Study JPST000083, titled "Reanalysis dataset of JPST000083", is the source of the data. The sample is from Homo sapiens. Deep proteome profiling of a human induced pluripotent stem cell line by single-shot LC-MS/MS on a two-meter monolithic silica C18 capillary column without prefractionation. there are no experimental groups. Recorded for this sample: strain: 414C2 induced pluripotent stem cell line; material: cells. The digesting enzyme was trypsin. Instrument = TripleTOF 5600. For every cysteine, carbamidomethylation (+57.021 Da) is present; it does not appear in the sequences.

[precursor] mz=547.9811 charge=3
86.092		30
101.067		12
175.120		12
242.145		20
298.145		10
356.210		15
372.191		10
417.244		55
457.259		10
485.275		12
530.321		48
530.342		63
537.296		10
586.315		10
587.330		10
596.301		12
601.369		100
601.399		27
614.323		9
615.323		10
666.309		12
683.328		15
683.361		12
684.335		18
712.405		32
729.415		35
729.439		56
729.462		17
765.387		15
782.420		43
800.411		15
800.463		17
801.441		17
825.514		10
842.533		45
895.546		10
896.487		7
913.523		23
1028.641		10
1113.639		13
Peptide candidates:
- LGTNVESVLQAIIER [0.99]
Intensity explained: 41% | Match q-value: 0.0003 | Protein match: Translation factor GUF1, mitochondrial (GUF1, Q8N442) | Location: 228-242 | Organism: Homo sapiens | Measured neutral mass: 1640.921 Da | Order not fixed by the main ion series: L1-V5, S7-V8, I13-E14
Explained peaks: 175.120 is y1+; 356.210 is y6-H2O++; 417.244 is y3+; 485.275 is b5+; 530.321 is y4+; 586.315 is a6+; 596.301 is b6-H2O+; 601.369 is y5+; 614.323 is b6+; 683.328 is b7-H2O+; 712.405 is y6-NH3+; 729.415 is y6+; 800.411 is b8+; 896.487 is b9-NH3+